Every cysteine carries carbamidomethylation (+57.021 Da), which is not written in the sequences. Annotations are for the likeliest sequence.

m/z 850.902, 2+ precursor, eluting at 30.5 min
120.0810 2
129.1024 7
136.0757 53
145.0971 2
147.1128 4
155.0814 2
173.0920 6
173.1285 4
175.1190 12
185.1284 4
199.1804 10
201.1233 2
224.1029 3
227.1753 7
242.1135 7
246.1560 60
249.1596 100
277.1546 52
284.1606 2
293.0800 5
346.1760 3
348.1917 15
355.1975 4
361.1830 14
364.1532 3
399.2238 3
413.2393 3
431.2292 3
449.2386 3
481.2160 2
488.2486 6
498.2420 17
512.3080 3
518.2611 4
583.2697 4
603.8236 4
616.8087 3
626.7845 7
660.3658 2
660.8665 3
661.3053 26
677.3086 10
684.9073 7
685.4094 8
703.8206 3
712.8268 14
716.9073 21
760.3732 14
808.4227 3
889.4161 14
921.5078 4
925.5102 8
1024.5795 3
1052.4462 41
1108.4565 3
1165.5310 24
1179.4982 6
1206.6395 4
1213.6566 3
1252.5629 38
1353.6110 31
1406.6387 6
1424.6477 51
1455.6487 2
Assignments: y1 = 175.12; y2 = 246.16; y3 = 361.18; y4 = 498.24; y5 = 661.31; y6 = 760.37; y7 = 889.42; y8 = 1052.45; y9 = 1165.53; y9++ = 583.27; y10 = 1252.56; y10++ = 626.78; y11 = 1353.61; y11++ = 677.31; y12 = 1424.65; y12++ = 712.83; b2 = 277.15; b3 = 348.19; b4 = 449.24; b12 = 1455.65; y4-NH3 = 481.22; y12-H2O = 1406.64; y12-H2O++ = 703.82; b4-H2O = 431.23; b5-H2O = 518.26; a2 = 249.16; int. AT-CO = 145.10; int. AT-H2O = 155.08; int. AT = 173.09; int. SI-CO = 173.13; int. IA = 185.13; int. SI = 201.12; int. M(diox)E = 293.08; int. SIM(diox) = 364.15; immonium Y = 136.08
Interpretation: YIATSIM(diox)EVYHDAR (90%)
PTMs: dioxidation on M7
Calculated monoisotopic mass: 1699.7876 Da
Intensity explained: 82%
Backbone bonds with an ion: 12 of 13
From protein: Pyrophosphate--fructose 6-phosphate 1-phosphotransferase (pfp, A3DCA6)
Taxon: Acetivibrio thermocellus
Observed mass: 1699.789 Da
Residues the ladder does not order: Y1-I2

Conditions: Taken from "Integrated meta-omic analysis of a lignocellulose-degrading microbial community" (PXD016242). The enzyme used for digestion was trypsin. The peptide ions were fragmented by HCD; the mass spectrometer was Q Exactive.